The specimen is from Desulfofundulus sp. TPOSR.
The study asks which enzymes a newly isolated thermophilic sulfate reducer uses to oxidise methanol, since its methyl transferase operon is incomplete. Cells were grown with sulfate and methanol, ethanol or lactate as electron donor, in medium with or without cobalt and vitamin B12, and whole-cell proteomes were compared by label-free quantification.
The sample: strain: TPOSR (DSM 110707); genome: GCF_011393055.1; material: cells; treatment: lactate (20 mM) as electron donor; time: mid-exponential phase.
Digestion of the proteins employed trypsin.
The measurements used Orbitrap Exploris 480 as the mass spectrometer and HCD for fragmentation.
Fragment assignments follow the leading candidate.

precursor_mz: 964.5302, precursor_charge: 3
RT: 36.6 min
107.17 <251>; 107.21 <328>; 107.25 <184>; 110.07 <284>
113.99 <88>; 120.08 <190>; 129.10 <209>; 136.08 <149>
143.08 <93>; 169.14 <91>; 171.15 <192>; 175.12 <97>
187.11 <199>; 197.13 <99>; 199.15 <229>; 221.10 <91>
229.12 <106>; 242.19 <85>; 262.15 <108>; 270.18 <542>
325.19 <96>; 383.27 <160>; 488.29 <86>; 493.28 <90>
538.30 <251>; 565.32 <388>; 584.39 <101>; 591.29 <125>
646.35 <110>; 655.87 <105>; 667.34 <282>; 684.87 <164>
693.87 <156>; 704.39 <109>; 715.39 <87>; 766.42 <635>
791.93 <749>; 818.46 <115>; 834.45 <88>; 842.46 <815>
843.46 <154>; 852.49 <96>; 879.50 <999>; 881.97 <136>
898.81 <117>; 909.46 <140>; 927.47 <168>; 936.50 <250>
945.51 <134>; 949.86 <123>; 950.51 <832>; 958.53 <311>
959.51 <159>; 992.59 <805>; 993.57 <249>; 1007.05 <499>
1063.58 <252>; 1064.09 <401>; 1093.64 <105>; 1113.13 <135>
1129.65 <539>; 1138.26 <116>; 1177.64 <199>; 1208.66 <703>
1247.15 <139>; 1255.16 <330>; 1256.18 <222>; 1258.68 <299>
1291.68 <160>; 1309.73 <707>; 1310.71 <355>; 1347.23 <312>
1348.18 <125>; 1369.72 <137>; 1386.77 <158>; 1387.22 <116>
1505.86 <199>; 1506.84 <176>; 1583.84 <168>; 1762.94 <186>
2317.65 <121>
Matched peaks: y4 at 538.30; y5 +E at 667.34; y6 +V at 766.42; y7 +I at 879.50; y8 +L at 992.59; y9 +H at 1129.65; y9²⁺ at 565.32; y10 +E at 1258.68; y11²⁺ +Q at 693.87; y13²⁺ +PV at 791.93; y14²⁺ +T at 842.46; y21²⁺ at 1255.16; y23²⁺ +AL at 1347.23; b2 +VV at 199.15; b3 +A at 270.18; b4 +L at 383.27; b8 at 852.49; b10 +QI at 1093.64; b11 +D at 1208.66; b12 +T at 1309.73; b14 +PV at 1505.86; b16 +QE at 1762.94; b16²⁺ at 881.97; b17²⁺ +H at 950.51; b18²⁺ +L at 1007.05; b19²⁺ +I at 1063.58; b20²⁺ +V at 1113.13; b21²⁺ +E at 1177.64; y1-H2O at 129.10; y11-NH3 at 1369.72; y11-H2O²⁺ at 684.87; b12-H2O at 1291.68; b12-H2O²⁺ at 646.35; a2 at 171.15; a3 at 242.19; precursor-H2O³⁺ at 958.53; int PV-CO at 169.14; int PV at 197.13; int ID at 229.12; int PVQ at 325.19; H immonium at 110.07; Y immonium at 136.08; b19²⁺ iso1 at 1064.09
Match: VVALPTRDQIDTPVQEHLIVELYS[+27.9949]K
Confidence in the match: 85%
Alternatives: something else - 15%
PTMs: formylation on S24
Formula: C130H211N33O41
Theoretical neutral mass: 2890.5440 Da
Precursor error: +8.6 ppm
Cleavages seen: 15 of 24
Precursor neutral mass: 2890.569 Da
Order not shown by the fragments: P5-D8, Q9-I10, P13-V14, L22-K25